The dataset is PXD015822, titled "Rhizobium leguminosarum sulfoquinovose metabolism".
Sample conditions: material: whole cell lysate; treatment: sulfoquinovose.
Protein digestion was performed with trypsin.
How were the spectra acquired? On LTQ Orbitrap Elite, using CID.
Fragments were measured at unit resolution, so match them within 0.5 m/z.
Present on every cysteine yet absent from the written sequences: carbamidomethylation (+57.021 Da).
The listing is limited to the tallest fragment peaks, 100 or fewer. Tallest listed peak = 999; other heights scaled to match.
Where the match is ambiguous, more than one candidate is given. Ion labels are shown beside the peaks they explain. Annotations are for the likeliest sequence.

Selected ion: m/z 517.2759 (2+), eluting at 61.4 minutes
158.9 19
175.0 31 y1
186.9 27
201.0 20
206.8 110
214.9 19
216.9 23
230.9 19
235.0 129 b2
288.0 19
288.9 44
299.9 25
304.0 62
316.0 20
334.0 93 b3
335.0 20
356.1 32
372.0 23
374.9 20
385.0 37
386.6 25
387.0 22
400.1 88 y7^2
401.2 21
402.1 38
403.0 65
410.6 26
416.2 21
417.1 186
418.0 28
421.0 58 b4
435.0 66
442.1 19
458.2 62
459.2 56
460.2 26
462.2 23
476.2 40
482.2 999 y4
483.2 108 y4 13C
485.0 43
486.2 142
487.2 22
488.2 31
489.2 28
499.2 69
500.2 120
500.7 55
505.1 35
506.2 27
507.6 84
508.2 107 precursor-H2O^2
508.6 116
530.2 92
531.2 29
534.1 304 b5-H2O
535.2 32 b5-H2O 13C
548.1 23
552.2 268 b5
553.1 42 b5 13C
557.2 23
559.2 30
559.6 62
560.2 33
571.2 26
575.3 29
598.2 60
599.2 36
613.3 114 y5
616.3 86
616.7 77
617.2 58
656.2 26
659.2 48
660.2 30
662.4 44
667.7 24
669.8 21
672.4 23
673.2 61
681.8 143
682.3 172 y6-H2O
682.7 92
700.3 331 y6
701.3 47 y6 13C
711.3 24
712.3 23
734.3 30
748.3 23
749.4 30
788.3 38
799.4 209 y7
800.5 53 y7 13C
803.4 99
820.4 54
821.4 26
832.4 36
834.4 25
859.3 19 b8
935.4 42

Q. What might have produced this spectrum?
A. {"SFVSMPPLR": 0.99}

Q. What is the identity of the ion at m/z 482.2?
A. The peak at m/z 482.2 is assigned to y4, which represents the last 4 residues (PPLR), charge 1+.

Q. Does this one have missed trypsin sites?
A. None present.